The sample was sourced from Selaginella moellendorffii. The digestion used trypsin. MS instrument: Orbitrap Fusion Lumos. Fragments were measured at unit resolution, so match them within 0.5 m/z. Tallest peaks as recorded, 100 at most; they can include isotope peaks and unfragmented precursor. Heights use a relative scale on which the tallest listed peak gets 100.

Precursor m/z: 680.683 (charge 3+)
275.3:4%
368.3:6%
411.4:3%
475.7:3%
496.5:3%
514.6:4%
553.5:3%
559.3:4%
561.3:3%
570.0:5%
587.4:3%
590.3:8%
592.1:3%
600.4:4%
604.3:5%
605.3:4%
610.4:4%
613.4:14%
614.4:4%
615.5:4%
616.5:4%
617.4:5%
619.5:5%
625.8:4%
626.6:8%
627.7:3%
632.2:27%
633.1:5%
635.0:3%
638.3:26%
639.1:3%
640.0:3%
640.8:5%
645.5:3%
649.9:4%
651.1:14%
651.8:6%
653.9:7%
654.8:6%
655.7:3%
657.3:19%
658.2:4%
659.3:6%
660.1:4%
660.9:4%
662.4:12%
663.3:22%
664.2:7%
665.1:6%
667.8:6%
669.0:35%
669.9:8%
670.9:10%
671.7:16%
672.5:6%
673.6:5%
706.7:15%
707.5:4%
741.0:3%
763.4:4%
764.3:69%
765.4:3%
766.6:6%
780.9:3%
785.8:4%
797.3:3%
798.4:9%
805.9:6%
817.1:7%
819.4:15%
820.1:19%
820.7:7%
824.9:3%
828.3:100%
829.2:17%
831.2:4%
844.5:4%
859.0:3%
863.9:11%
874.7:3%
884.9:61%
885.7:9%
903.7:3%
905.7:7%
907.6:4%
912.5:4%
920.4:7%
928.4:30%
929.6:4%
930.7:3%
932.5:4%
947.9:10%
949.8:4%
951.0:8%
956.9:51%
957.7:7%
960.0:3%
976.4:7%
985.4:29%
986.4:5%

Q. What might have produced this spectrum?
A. {"AGGSLQDSFLDEGFILDKK": 0.99}

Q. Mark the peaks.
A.
y17^3	638.3
y18^3	657.3
y11^2	663.3
y12^2	706.7
y13^2	764.3
y14^2	828.3
y15^2	884.9
y16^2	928.4
y17^2	956.9
y18^2	985.4

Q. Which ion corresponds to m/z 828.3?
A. You are looking at y14^2 at m/z 828.3, which corresponds to the last 14 residues (QDSFLDEGFILDKK), charge 2+.

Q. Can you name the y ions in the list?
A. y11, y12, y13, y14, y15, y16, y17 and y18.

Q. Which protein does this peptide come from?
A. CCT-beta (SELMODRAFT_171093, D8RFT3), residues 199 to 217 (not unique: other genes encoding it, 1).